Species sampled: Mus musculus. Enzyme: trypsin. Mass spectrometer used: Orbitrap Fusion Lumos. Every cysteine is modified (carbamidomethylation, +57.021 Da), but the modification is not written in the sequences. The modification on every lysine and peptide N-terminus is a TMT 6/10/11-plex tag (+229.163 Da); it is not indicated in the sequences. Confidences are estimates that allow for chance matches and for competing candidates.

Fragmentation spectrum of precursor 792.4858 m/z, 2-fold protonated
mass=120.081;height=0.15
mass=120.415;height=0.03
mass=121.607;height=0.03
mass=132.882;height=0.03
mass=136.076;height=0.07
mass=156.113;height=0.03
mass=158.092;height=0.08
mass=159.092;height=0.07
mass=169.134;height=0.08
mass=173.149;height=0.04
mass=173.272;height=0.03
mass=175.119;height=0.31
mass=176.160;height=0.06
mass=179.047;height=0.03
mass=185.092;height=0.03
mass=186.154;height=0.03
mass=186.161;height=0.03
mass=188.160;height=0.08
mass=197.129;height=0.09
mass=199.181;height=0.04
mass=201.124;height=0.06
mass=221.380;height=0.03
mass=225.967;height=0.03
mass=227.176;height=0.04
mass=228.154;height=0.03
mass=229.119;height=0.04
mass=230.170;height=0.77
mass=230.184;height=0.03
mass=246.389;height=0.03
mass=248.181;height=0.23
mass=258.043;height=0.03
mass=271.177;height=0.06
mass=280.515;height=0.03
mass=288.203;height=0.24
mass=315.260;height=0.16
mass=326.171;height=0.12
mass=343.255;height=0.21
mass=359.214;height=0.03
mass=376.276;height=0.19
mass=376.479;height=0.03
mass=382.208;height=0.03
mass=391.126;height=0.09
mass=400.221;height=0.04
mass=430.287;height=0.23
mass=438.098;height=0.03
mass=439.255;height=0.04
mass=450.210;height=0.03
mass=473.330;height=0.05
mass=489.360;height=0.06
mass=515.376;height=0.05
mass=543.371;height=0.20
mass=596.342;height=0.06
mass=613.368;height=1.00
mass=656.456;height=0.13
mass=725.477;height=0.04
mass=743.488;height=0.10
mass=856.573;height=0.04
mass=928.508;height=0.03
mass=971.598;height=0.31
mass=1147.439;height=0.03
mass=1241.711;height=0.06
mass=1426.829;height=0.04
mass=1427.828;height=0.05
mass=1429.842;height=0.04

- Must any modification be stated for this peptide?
  Modifications to report: none.

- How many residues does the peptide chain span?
  12 residues long.

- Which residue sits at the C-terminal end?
  Residue: arginine (R).

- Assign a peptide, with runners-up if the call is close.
  LSLLSLDPVELR, 0.99

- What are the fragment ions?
  175.119  y1
288.203  y2
613.368  y5
928.508  y8
1241.711  y11
343.255  b1
430.287  b2
543.371  b3
656.456  b4
743.488  b5
856.573  b6
971.598  b7
158.092  y1-NH3
271.177  y2-NH3
400.221  y3-NH3
596.342  y5-NH3
725.477  b5-H2O
315.260  a1
515.376  a3
169.134  internal PV-CO
197.129  internal PV
199.181  internal LL-CO
201.124  internal SL
227.176  internal LL
229.119  internal LD
326.171  internal LDP
439.255  internal PVEL
230.170  tag ion

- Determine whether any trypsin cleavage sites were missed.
  It has none.

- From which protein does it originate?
  Metal transporter CNNM1 (Cnnm1, Q0GA42), residues 244 to 255.

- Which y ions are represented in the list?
  y1, y2, y5, y8 and y11.

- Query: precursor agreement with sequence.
  Calculated m/z 792.4821 implies an error of +4.6 ppm.